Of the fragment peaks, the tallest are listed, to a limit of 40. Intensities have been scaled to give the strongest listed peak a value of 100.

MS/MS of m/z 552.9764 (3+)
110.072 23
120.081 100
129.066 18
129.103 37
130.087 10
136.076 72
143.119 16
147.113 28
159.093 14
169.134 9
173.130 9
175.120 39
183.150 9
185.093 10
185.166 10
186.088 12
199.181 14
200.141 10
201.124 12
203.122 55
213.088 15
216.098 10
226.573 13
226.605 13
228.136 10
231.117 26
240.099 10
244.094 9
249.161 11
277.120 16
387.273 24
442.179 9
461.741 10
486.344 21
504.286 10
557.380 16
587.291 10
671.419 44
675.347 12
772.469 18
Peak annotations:
175.12	y1 +R
387.27	y3 +LV
486.34	y4 +V
557.38	y5 +A
671.42	y6 +N
772.47	y7 +T
231.12	b2 +MV
587.29	b5 +LNE
203.12	a2
Peptide candidates: {"MVLNEANLTNAVLVR": 0.99}
Mods: none; Calculated monoisotopic mass: 1655.9029 Da; Precursor mass error: +2.7 ppm; Bond coverage: 8 of 14; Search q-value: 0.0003; Stretches of unproven order: M1-V2, L3-E5, A6-L8, L13-V14

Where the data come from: Sampled organism(s): Arabidopsis thaliana. The protease here was trypsin. Recorded with HCD fragmentation (instrument: Orbitrap Exploris 240).